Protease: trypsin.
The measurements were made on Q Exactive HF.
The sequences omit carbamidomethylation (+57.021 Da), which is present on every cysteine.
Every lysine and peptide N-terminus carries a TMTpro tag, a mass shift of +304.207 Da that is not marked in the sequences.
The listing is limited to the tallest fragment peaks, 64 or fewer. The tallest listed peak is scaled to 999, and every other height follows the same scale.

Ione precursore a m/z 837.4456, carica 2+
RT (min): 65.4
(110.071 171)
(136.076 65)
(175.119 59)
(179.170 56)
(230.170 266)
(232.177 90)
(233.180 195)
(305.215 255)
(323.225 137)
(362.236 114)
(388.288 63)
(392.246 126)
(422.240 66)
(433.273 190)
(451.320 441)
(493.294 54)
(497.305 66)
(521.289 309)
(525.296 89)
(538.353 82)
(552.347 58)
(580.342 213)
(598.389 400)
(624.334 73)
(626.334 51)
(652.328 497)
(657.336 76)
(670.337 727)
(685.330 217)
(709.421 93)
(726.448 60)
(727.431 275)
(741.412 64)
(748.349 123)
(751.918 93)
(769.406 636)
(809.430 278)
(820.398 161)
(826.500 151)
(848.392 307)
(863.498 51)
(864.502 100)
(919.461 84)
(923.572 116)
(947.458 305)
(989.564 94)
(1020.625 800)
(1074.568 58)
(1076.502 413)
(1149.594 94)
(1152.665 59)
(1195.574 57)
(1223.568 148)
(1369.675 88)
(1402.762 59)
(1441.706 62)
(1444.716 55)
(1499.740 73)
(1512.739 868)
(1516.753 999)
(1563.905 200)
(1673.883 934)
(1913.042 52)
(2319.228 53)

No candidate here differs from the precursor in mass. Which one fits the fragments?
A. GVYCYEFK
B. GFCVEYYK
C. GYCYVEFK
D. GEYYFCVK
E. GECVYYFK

C
Matched b and y ions per candidate: 7 for A, 3 for B, 13 for C, 3 for D and 5 for E.

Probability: 99%
Ion assignments: 451.32 = y1; 598.39 = y2; 727.43 = y3; 826.50 = y4; 989.56 = y5; 1149.59 = y6; 362.24 = b1; 525.30 = b2; 685.33 = b3; 848.39 = b4; 947.46 = b5; 1076.50 = b6; 1223.57 = b7; 709.42 = y3-H2O; 497.31 = a2; 657.34 = a3; 820.40 = a4; 919.46 = a5; 1195.57 = a7; 1673.88 = prec; 136.08 = imm. Y; 305.22 = tag ion